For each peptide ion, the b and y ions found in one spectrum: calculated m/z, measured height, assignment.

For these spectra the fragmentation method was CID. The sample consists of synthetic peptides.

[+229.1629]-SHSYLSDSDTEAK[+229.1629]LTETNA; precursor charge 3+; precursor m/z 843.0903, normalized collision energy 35
997.0176=100 b14++
940.4755=83 b13++
1112.0627=83 b16++
1047.5414=63 b15++
726.3280=49 b11++
761.8466=49 b12++
812.3992=48 y13++
611.2829=27 b9++
510.2534=17 b7++
817.4406=17 b5+
648.3199=13 y6+
1005.5778=11 y7+
1076.6149=11 y8+
1162.5865=11 b17++
535.2358=10 y5+
711.3697=10 y11++
661.8068=8 b10++
653.8562=7 y10++
704.3565=7 b4+
305.1456=6 y3+
352.6819=6 b4++
754.8857=6 y12++
1019.4995=6 b7+
1306.7052=6 y10+
553.7694=5 b8++
603.3324=5 y9++
855.9152=5 y14++
1205.6575=5 y9+
1221.5585=5 b9+
409.2239=4 b5++
434.1881=4 y4+
452.7399=4 b6++
541.2932=4 b3+
317.2022=2 b1+
538.8111=2 y8++
904.4726=2 b6+
1421.7322=2 y11+
1451.6488=2 b11+
454.2611=1 b2+
1106.5316=1 b8+
1522.6859=1 b12+

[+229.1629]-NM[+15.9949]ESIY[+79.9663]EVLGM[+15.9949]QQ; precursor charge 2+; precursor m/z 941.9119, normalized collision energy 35
1404.6320=100 b9+
1291.5479=61 b8+
592.2759=31 y5+
820.4072=28 b5+
479.1919=26 y4+
1608.6888=21 b11+
1063.4166=20 y8+
1192.4795=16 b7+
1461.6534=14 b10+
691.3444=12 y6+
620.2911=6 b3+
422.1704=4 y3+
707.3232=4 b4+
1263.5327=4 y10+
275.1350=2 y2+
344.2131=2 b1+
491.2485=2 b2+

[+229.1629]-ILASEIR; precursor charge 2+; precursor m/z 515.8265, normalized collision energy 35
743.4501=100 b5+
288.2030=92 y2+
688.3988=15 y6+
856.5341=10 b6+
175.1190=9 y1+
343.2543=9 b1+
456.3383=7 b2+
614.4075=6 b4+
527.3754=5 b3+
575.3148=4 y5+
504.2776=2 y4+

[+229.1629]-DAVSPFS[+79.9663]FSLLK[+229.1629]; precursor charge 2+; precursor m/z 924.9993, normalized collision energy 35
602.3347=100 b4+
515.3027=85 b3+
836.5443=62 y5+
345.1971=46 b1+
376.2757=46 y1+
1150.6111=46 y7+
1247.6638=46 y8+
416.2343=38 b2+
689.4759=31 y4+
846.4559=31 b6+
1334.6959=31 y9+
489.3598=23 y2+
1504.8014=23 y11+
1473.7228=15 b11+
1003.5427=8 y6+

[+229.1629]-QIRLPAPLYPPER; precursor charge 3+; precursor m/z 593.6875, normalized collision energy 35
802.9717=100 b12++
641.3976=85 b9++
559.8660=43 b8++
498.2671=29 y4+
871.4672=28 y7+
314.2106=26 b3++
627.4139=21 b3+
661.3304=20 y5+
454.7976=19 b6++
689.9241=14 b10++
1281.7881=13 b9+
436.2372=10 y7++
175.1190=9 y1+
711.4168=9 y12++
1039.5571=9 y9+
358.2288=7 b1+
503.3240=7 b7++
908.5879=6 b6+
370.7527=5 b4++
471.3128=5 b2+
774.4145=5 y6+
401.2143=4 y3+
419.2790=4 b5++
1118.7247=4 b8+
738.4504=3 b11++
1152.6411=3 y10+
249.6372=2 y4++
576.8242=2 y10++
654.8748=2 y11++
942.5043=2 y8+
520.2822=1 y9++
740.4980=1 b4+

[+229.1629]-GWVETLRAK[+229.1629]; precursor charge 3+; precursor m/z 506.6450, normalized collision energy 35
409.2765=100 y5++
701.3820=58 b4+
447.3128=45 y2+
376.2757=22 y1+
572.3394=20 b3+
536.3110=15 b7++
802.4297=14 b5+
473.2710=12 b2+
616.3716=9 y8++
358.7527=7 y4++
523.3320=5 y7++
287.1917=4 b1+
571.8296=4 b8++
302.2106=3 y3++
915.5137=3 b6+
603.4139=2 y3+

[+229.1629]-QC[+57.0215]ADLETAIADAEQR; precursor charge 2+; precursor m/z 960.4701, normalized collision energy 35
704.3235=100 b4+
1417.6831=91 b11+
503.2572=86 y4+
1216.6168=81 y11+
1402.6809=80 y13+
974.4902=35 y9+
946.4501=34 b6+
1617.7628=29 b13+
1231.6190=27 b9+
518.2595=26 b2+
873.4424=25 y8+
1118.5349=22 b8+
303.1775=21 y2+
1562.7115=21 y14+
802.4053=20 y7+
689.3213=19 y6+
817.4075=19 b5+
1103.5327=19 y10+
1331.6438=15 y12+
1047.4978=14 b7+
1302.6561=14 b10+
358.2288=12 b1+
589.2966=11 b3+
618.2842=11 y5+
1745.8213=11 b14+
401.7063=8 y7++
1488.7202=5 b12+
432.2201=4 y3+
781.8594=4 y14++
487.7487=2 y9++
701.8441=2 y13++

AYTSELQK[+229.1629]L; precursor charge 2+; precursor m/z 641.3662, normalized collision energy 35
575.8189=100 b8++
489.3598=50 y2+
617.4184=48 y3+
730.5024=37 y4+
524.3160=19 y7++
665.3141=19 b6+
793.3727=19 b7+
552.2300=15 b5+
946.5771=11 y6+
336.1554=7 b3+
859.5450=7 y5+
1047.6248=4 y7+
235.1077=2 b2+

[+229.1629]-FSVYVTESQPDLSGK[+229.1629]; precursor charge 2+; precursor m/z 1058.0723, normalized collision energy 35
845.4930=100 y6+
1290.6738=56 y10+
633.4133=52 y4+
726.4024=48 b4+
825.4708=46 b5+
1270.6517=44 b9+
1482.7314=31 b11+
1552.8057=29 y12+
1389.7423=27 y11+
563.3391=25 b3+
926.5185=25 b6+
1142.5931=19 b8+
1189.6262=18 y9+
464.2707=14 b2+
520.3292=14 y3+
826.4407=11 y13++
1738.9060=11 y14+
433.2972=10 y2+
973.5516=9 y7+
377.2386=8 b1+
1595.8154=6 b12+
1739.8689=6 b14+
376.2757=5 y1+
1651.8740=5 y13+
1682.8475=5 b13+
748.4402=4 y5+
1060.5836=2 y8+
1367.7045=1 b10+

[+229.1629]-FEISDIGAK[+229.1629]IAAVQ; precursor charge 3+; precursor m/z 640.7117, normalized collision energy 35
887.5294=100 b13++
802.4766=79 b11++
837.9952=79 b12++
766.9581=24 b10++
710.4160=20 b9++
246.1448=7 y2+
317.1819=6 y3+
858.5610=5 y6+
501.3031=4 y5+
388.2191=3 y4+
493.8134=2 y8++
619.3653=2 b3+
821.4243=2 b5+
550.3555=1 y9++
607.8690=1 y10++
934.5083=1 b6+

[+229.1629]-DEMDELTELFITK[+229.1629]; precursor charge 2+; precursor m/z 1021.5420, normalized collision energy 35
720.3072=100 b4+
1322.7769=85 y9+
1305.6082=56 b9+
849.3498=54 b5+
1192.5240=54 b8+
737.4759=49 y4+
962.4338=46 b6+
1080.6503=46 y7+
850.5599=44 y5+
1193.7343=41 y8+
477.3234=37 y2+
376.2757=34 y1+
1452.6766=34 b10+
474.2397=24 b2+
590.4075=24 y3+
979.6025=22 y6+
1568.8444=22 y11+
1565.7606=20 b11+
345.1971=15 b1+
1437.8038=15 y10+
605.2802=12 b3+
1063.4816=12 b7+
1666.8083=12 b12+
719.4056=10 y10++
1697.8870=7 y12+

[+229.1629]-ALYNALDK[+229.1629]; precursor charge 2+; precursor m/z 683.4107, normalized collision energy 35
990.5458=100 b7+
376.2757=90 y1+
952.5301=39 y6+
414.2914=29 b2+
789.4668=27 y5+
301.2073=26 b1+
577.3547=25 b3+
604.3867=24 y3+
1065.6141=23 y7+
762.4348=21 b5+
491.3027=18 y2+
875.5188=17 b6+
691.3976=15 b4+
533.3107=2 y7++

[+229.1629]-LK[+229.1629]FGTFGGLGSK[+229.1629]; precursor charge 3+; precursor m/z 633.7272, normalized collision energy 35
690.4348=100 y5+
520.3292=82 y3+
605.3734=68 b7++
576.8627=61 b6++
747.4562=50 y6+
503.3285=34 b5++
718.9370=34 b10++
778.9637=32 y11++
894.5247=20 y7+
452.8047=19 b4++
463.3078=19 y2+
376.2757=16 y1+
762.4529=15 b11++
424.2939=11 b3++
343.2543=10 b1+
350.7597=10 b2++
1052.5938=7 y9+
700.5121=6 b2+
1199.6622=6 y10+
995.5723=5 y8+
1005.6497=5 b5+
904.6021=3 b4+
1266.7611=3 b8+
847.5806=2 b3+
1152.7181=2 b6+
1379.8451=2 b9+
188.6415=1 y1++
1209.7396=1 b7+

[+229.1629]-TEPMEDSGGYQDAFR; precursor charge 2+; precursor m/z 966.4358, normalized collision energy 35
1000.4483=100 y9+
932.4233=93 b6+
1472.6111=62 y13+
460.2605=37 b2+
1539.6471=29 b12+
393.2245=28 y3+
1115.4752=20 y10+
817.3963=17 b5+
913.4163=9 y8+
331.2179=7 b1+
688.3537=7 b4+
1133.4982=7 b9+
1601.6537=7 y14+
856.3948=6 y7+
1296.5615=6 b10+
799.3734=5 y6+
1019.4553=5 b7+
1244.5178=5 y11+
1424.6201=5 b11+
1757.7526=5 b14+
1076.4768=4 b8+
508.2514=3 y4+
1610.6842=3 b13+
557.3132=2 b3+
636.3100=2 y5+
1375.5583=2 y12+
736.8091=1 y13++